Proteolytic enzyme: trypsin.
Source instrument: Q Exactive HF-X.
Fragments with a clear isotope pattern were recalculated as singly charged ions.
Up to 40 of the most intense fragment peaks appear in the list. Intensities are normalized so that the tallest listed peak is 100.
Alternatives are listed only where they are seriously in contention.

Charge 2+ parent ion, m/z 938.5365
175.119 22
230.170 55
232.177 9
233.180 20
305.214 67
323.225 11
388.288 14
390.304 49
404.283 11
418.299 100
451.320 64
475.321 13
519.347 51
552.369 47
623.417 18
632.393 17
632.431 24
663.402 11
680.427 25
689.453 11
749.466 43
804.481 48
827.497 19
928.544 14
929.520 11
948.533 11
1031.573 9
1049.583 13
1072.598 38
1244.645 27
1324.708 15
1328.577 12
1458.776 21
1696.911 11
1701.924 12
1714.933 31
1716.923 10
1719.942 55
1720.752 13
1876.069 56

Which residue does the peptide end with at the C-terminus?
Lysine (K)

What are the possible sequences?
(tmtpro)-ITLGDGSTFQTK(tmtpro) (99%)

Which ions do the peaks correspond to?
* 305.21 = tag ion
* 390.30 = a1
* 418.30 = b1
* 451.32 = y1
* 519.35 = b2
* 552.37 = y2
* 632.43 = b3
* 663.40 = y3-NH3
* 680.43 = y3
* 689.45 = b4
* 804.48 = b5
* 827.50 = y4
* 928.54 = y5
* 948.53 = b7
* 1031.57 = b8-H2O
* 1049.58 = b8
* 1072.60 = y7
* 1244.65 = y9
* 1324.71 = b10
* 1458.78 = y11
* 1876.07 = precursor

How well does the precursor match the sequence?
The calculated m/z equals 938.5372; accordingly, the error equals -0.8 ppm.

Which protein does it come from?
Ubiquinone biosynthesis monooxygenase COQ6, mitochondrial (COQ6, Q9Y2Z9), residues 191 to 202.

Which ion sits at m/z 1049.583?
m/z 1049.583 corresponds to b8, i.e. the first 8 residues (ITLGDGST), charge 1+.